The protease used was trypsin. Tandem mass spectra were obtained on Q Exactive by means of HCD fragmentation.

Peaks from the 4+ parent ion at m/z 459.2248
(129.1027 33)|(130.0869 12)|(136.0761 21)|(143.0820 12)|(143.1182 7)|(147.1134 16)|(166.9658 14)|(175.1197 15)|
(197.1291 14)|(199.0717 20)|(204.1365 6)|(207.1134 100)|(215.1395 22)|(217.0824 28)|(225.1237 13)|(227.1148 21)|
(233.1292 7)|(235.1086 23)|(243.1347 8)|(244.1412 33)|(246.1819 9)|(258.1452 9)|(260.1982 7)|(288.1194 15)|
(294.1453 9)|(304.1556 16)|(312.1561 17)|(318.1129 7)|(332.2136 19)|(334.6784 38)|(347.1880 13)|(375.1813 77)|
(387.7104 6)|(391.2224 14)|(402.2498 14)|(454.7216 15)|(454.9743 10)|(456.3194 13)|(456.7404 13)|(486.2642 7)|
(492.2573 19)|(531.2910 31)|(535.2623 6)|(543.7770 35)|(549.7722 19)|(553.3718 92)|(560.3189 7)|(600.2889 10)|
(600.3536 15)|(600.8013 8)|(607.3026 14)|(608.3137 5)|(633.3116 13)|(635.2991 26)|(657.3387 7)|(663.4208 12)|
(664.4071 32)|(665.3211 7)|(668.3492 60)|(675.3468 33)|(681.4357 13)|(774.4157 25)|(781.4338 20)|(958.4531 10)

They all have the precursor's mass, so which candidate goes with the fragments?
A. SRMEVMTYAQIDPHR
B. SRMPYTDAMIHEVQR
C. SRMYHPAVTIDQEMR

The answer is B.

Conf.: very high, 99%
Fragment matches:
175.1197  y1
402.2498  y3
531.2910  y4
668.3492  y5
334.6784  y5²⁺
781.4338  y6
391.2224  y6²⁺
456.7404  y7²⁺
492.2573  y8²⁺
549.7722  y9²⁺
244.1412  b2
375.1813  b3
635.2991  b5
227.1148  b2-NH3
347.1880  a3
607.3026  a5
454.7216  precursor-H2O⁴⁺
288.1194  internal-TDA
318.1129  internal-DAM
136.0761  Imm-Y
454.9743  precursor-H2O⁴⁺ 13C